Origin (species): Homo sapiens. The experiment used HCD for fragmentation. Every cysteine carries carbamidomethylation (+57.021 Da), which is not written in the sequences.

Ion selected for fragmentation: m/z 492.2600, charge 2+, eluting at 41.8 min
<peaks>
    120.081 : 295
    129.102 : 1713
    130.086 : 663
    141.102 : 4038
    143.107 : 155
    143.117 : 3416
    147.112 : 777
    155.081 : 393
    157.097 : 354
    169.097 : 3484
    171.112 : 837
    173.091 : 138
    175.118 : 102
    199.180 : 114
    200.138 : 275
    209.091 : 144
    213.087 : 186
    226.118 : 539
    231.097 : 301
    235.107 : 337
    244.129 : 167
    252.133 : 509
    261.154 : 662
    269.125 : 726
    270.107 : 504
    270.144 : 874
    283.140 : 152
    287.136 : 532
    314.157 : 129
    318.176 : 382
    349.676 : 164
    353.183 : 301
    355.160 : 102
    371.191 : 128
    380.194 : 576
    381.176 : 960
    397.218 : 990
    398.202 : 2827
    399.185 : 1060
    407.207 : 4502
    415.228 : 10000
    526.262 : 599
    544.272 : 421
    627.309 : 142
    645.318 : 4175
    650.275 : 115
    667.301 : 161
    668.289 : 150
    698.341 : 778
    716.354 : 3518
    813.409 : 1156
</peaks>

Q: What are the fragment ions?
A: 147.11 y1 +K, 261.15 y2 +N, 318.18 y3 +G, 415.23 y4 +P, 544.27 y5 +E, 645.32 y6 +T, 716.35 y7 +A, 813.41 y8 +P, 407.21 y8^2, 171.11 b2 +AV, 129.10 y1-H2O, 130.09 y1-NH3, 244.13 y2-NH3, 397.22 y4-H2O, 398.20 y4-NH3, 526.26 y5-H2O, 627.31 y6-H2O, 314.16 y6-H2O^2, 698.34 y7-H2O, 349.68 y7-H2O^2, 143.12 a2, 141.10 internal-PA-CO, 155.08 internal-PG, 169.10 internal-PA, 173.09 internal-AT, 213.09 internal-TE-H2O, 231.10 internal-TE, 252.13 internal-PAT-H2O, 269.13 internal-PGN, 270.14 internal-PAT, 399.19 internal-PATE

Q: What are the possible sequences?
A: AVPATEPGNK (prob. 99%)

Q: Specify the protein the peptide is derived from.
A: Spindlin interactor and repressor of chromatin-binding protein (SPINDOC, Q9BUA3), residues 203 to 212.